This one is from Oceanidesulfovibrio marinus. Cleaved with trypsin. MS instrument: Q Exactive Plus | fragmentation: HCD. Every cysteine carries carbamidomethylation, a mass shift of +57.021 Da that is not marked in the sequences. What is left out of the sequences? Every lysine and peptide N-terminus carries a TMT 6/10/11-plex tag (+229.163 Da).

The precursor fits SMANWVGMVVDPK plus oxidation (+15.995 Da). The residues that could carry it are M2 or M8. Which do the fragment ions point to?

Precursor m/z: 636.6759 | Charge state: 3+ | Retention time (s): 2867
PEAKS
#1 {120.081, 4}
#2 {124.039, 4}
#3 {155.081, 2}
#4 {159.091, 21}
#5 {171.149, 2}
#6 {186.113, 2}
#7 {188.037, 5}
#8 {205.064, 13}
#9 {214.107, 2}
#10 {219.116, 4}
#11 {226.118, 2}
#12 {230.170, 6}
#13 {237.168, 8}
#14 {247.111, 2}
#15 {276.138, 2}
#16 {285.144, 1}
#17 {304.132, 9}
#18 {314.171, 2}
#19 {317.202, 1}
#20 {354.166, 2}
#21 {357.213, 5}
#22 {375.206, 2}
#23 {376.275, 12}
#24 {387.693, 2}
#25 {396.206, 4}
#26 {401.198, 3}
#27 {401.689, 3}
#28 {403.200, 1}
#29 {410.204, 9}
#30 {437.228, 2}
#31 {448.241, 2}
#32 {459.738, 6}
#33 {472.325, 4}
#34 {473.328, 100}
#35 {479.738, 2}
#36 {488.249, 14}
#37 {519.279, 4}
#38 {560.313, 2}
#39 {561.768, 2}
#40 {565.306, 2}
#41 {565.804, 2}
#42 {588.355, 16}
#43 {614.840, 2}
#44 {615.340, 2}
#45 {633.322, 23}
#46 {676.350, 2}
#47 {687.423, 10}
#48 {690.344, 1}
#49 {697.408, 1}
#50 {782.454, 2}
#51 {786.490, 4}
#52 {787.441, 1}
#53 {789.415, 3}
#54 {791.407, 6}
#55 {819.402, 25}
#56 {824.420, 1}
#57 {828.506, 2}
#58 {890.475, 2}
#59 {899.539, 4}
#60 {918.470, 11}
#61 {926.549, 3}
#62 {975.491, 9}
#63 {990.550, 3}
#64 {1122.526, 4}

On the basis of b4 at 633.322, b5 at 819.402 and b6 at 918.470, the site that fits is M8, not M2. M8 carries the modification: SMANWVGM(ox)VVDPK.

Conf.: 99%
Peak annotations: 473.328 y2; 819.402 b5; 633.322 b4; 159.091 imm(W); 588.355 y3; 205.064 internal GM(ox); 376.275 y1; 918.470 b6; 687.423 y4; 304.132 internal VGM(ox); 975.491 b7; 237.168 y2 2+; 791.407 a5; 230.170 tag ion; 1122.526 b8; 519.279 b3; 219.116 internal M(ox)V-CO; 786.490 y5; 926.549 y7-CH4SO; 990.550 y7; 615.340 precursor-CH4SO 3+; 247.111 internal M(ox)V; 314.171 internal VVD; 448.241 b2; 890.475 a6; 403.200 internal VGM(ox)V; 317.202 b1